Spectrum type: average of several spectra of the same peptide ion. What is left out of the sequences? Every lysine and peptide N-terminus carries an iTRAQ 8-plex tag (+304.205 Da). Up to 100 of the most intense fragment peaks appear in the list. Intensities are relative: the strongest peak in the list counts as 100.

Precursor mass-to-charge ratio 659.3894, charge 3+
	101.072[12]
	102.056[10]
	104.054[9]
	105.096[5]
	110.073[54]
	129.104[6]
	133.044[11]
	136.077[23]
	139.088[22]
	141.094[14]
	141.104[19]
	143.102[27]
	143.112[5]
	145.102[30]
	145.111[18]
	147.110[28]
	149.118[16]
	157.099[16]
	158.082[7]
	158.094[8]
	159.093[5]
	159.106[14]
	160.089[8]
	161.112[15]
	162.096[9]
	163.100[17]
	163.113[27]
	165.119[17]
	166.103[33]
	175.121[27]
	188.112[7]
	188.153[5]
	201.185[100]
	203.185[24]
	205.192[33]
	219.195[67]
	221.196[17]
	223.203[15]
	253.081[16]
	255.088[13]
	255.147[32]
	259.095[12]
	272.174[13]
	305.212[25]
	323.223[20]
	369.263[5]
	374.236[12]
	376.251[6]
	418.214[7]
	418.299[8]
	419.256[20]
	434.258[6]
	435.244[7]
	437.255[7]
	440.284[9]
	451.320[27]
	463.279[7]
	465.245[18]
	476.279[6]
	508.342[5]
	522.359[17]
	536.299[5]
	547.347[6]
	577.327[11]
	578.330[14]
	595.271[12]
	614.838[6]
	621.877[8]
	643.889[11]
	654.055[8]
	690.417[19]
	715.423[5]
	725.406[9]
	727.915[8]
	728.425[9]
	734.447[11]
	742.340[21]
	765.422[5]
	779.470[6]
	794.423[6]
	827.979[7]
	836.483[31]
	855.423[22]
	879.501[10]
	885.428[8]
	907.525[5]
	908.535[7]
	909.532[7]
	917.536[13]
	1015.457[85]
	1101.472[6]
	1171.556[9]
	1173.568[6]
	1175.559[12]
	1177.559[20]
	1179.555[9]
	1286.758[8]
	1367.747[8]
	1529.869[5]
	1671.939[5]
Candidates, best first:
#1 NGTLPWLRPDAK, probable
Monoisotopic mass: 1975.1465 Da
Matched intensity: 13%
Taxon: Escherichia coli
Fragment matches: immonium W at 159.09, tag ion at 305.21, b1 at 419.26, y5-NH3++ at 437.26, y1 at 451.32, b2 at 476.28, y2 at 522.36, b3 at 577.33, b8++ at 621.88, y8++ at 643.89, b4 at 690.42, b10++ at 727.92, b10++ iso1 at 728.43, y4 at 734.45, y11++ at 779.47, y8 at 1286.76

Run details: Species sampled: Escherichia coli. Dissociation method: HCD.